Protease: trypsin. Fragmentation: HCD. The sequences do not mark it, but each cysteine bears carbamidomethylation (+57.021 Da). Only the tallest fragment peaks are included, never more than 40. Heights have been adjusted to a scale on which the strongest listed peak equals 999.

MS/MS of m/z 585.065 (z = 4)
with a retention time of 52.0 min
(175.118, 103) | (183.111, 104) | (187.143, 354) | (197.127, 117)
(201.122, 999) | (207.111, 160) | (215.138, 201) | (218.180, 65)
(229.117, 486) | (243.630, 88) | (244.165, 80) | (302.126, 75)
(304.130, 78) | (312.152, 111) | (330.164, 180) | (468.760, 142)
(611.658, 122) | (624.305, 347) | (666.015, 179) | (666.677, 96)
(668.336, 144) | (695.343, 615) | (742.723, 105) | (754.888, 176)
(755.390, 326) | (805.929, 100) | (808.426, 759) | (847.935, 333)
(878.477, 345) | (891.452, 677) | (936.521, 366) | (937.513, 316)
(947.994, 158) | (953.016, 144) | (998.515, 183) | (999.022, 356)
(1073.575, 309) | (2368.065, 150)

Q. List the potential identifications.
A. IDITLSSVKCFHKLASAYGAR
How sure: 99%
Runners-up: none found

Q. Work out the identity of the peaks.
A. 201.122 -> a2, 808.426 -> y8, 891.452 -> y16^2, 695.343 -> y7, 229.117 -> b2, 936.521 -> y9, 999.022 -> y18^2 M+1, 187.143 -> internal IT-CO, 624.305 -> y6, 847.935 -> y15^2, 1073.575 -> y10, 215.138 -> internal IT, 998.515 -> y18^2, 330.164 -> internal DIT, 666.015 -> y18^3, 754.888 -> y13^2, 947.994 -> y17^2, 468.760 -> y9^2, 197.127 -> internal IT-H2O, 312.152 -> internal DIT-H2O, 175.118 -> y1